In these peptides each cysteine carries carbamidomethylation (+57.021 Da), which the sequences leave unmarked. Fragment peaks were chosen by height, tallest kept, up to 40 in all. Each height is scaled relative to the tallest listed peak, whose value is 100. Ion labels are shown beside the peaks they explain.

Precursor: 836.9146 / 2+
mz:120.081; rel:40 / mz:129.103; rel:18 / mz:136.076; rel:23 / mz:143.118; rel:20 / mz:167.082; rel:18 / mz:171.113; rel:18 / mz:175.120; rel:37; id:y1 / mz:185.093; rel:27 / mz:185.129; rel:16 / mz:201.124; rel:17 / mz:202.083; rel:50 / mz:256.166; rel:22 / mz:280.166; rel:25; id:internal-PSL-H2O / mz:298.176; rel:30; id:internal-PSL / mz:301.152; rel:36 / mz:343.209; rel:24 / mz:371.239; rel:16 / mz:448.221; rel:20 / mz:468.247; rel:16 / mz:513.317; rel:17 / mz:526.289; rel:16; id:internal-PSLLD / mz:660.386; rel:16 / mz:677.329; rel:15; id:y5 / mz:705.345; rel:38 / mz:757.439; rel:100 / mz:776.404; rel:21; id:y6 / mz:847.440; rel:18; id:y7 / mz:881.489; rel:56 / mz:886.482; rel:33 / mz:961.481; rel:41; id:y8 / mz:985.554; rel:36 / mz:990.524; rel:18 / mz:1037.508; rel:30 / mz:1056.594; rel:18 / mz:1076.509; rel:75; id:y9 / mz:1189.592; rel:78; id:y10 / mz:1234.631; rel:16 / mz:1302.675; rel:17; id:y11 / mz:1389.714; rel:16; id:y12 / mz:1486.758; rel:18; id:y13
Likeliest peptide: ADPSLLDNAVEEMLR [very strong]
PTMs: none | Theoretical neutral mass: 1671.8138 Da | Precursor error: +0.5 ppm | Explained intensity: 35% | Bond coverage: 10 of 14 | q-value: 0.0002 | Source protein: Cytochrome P450 107B1 (SRIMR7_07725, A0ABY3YW38) | Organism: Streptomyces rimosus | Observed mass: 1671.815 Da | Stretches of unproven order: A1-D2, E11-L14

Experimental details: The sample was sourced from Streptomyces rimosus subsp. rimosus. Peptides were generated by digestion with trypsin. Acquisition instrument: Q Exactive HF. Fragment peaks have been charge-reduced to 1+ wherever their charge could be determined.